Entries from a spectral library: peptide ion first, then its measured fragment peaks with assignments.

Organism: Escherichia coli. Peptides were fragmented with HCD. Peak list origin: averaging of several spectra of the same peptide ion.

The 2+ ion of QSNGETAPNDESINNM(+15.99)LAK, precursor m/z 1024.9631
147.1129  6.63 <y1>, 216.0980  9.21 <b2>, 218.1501  8.60 <y2>, 283.1402  6.10 <internal APN>, 313.1143  8.96 <b3-NH3>, 370.1349  23.32 <b4-NH3>,
456.1732  7.69 <internal PNDE>, 482.1521  10.68, 498.1944  11.06 <b5-H2O>, 499.1785  16.67 <b5-NH3>, 516.2052  10.78 <b5>, 525.1949  7.13,
547.1786  6.79, 564.2045  11.07, 565.1905  11.77, 582.2154  38.26, 583.2090  11.38, 592.3119  7.35 <y5>,
599.2421  8.25 <b6-H2O>, 600.2264  16.98 <b6-NH3>, 652.2680  7.37, 653.2524  27.25, 670.2775  19.67 <b7-H2O>, 671.2647  13.56 <b7-NH3>,
681.3218  21.15 <y12++>, 687.3501  18.37, 688.2886  10.88 <b7>, 706.3555  18.81 <y6>, 906.4698  14.27 <y8>, 983.9588  13.54,
1007.4509  9.27, 1015.9571  24.18 <parent-H2O++>, 1035.5115  9.44 <y9>, 1150.5375  6.99 <y10>, 1297.6385  34.30 <y12-CH4SO>, 1344.6096  10.11 <y12-NH3>,
1361.6370  100.00 <y12>, 1368.6713  6.10 <y13-CH4SO>, 1432.6719  16.30 <y13>, 1533.7197  11.22 <y14>
Probability correct: 0.99

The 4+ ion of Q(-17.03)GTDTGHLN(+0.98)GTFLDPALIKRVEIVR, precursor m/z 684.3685
110.0715  2.43 <imm(H)>, 120.0810  37.01 <imm(F)>, 129.1023  2.22, 175.1192  5.10 <y1>, 221.1293  2.11, 233.1650  4.10 <internal FL-CO>,
261.1601  2.93 <internal FL>, 270.1077  1.98 <b3>, 376.1860  3.19 <internal FLD>, 385.1362  1.92 <b4>, 431.9505  24.45 <y11+++>, 470.2930  3.89 <y12+++>,
486.1834  4.98 <b5>, 506.8353  2.92 <y8++>, 515.7165  2.06, 524.7210  1.88 <b11-H2O++>, 563.3770  6.19 <y9++>, 584.2564  4.56,
598.8947  6.82 <y10++>, 638.9083  3.17 <y11-NH3++>, 647.4218  100.00 <y11++>, 680.2609  4.57 <b7>, 696.4243  2.73 <y12-NH3++>, 704.9350  37.18 <y12++>,
750.4264  2.50 <y20+++>, 761.4775  20.87 <y13++>, 784.1104  2.42 <y21+++>, 793.3435  5.76 <b8>, 835.0126  7.57 <y14++>, 908.3707  2.78 <b9>,
965.3935  4.72 <b10>, 971.5603  3.01 <y17++>, 1048.4333  11.65 <b11-H2O>, 1066.4447  12.08 <b11>, 1195.4968  5.11 <b12-H2O>, 1213.5126  9.92 <b12>,
1441.6171  2.88 <b14>
Probability correct: 0.99

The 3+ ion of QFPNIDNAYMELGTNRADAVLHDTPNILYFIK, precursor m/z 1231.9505
258.1250  15.87 <b2-H2O>, 260.1982  11.34 <y2>, 276.1358  18.76 <b2>, 325.1890  15.71 <internal PNI>, 407.2675  15.93 <y3>, 440.2147  19.63 <internal PNID>,
470.2058  12.04 <b4-NH3>, 570.3326  16.24 <y4>, 680.8693  10.44 <y11++>, 683.4148  10.08 <y5>, 827.4356  100.00, 883.3973  17.92 <b8-NH3>,
1007.5983  19.18 <y8>, 1108.6470  30.13 <y9>, 1129.6045  13.11 <y20++>, 1134.5739  13.40, 1140.2476  41.36 <y30+++>, 1140.5803  94.92 <y30+++ iso1>,
1186.1534  10.62 <y21++>, 1189.6085  53.12, 1220.6146  17.87, 1223.6733  19.54 <y10>, 1225.9513  24.58 <parent-H2O+++>, 1226.2831  67.82 <parent-NH3+++>,
1250.6603  11.13 <y22++>, 1316.1896  12.57 <y23++>, 1360.7242  23.38 <y11>, 1397.7333  17.20 <y24++>, 1425.7106  11.93, 1433.2355  10.33 <y25++>,
1473.8143  11.69 <y12>, 1490.2592  17.60 <y26++>, 1506.7336  10.31, 1547.7736  24.23 <y27++>, 1580.7686  13.81, 1604.8165  13.78,
1643.9177  15.08 <y14>, 1661.8325  11.69, 1701.3451  10.88 <y30-NH3++>, 1709.8488  40.31 <y30++>
Probability correct: 0.99